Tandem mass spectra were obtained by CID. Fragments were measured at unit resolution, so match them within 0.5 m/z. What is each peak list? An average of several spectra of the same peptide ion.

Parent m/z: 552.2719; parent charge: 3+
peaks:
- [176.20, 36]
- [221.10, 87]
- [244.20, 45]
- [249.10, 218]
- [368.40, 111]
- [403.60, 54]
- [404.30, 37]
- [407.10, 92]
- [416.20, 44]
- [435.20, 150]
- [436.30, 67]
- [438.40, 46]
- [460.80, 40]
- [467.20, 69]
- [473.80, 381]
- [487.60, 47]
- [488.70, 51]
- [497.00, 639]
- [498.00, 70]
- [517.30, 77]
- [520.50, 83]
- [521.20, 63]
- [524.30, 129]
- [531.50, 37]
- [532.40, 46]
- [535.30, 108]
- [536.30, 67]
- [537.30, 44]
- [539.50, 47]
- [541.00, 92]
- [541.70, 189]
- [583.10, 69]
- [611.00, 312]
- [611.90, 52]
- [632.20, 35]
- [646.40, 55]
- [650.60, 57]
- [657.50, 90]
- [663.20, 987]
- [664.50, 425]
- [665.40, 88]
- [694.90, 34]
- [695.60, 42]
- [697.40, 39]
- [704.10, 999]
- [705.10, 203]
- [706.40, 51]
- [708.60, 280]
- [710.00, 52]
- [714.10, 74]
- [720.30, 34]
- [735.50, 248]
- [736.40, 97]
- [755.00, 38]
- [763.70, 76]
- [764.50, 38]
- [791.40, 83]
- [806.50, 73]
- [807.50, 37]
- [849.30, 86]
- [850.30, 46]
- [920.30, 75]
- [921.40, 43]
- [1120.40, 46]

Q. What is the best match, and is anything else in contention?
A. Q(pyro)HWLDWAAEKYPK, 99%

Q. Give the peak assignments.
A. 221.10: a2 | 244.20: y2 | 249.10: b2 | 368.40: y6 2+ | 407.10: y3 or a3 | 435.20: b3 | 460.80: b7 2+ | 497.00: y8 2+ | 517.30: y4-H2O | 535.30: y4 | 611.00: y10 2+ | 663.20: b5 | 664.50: y5 | 665.40: y5 M+1 | 704.10: y11 2+ | 706.40: b11 2+ | 735.50: y6 | 736.40: y6 M+1 | 755.00: b12 2+ | 806.50: y7 | 807.50: y7 M+1 | 849.30: b6 | 850.30: b6 M+1 | 920.30: b7 | 921.40: b7 M+1 | 1120.40: b9

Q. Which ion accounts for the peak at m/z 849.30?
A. m/z 849.30 is labelled b6, which refers to the first 6 residues (QHWLDW), charge 1+.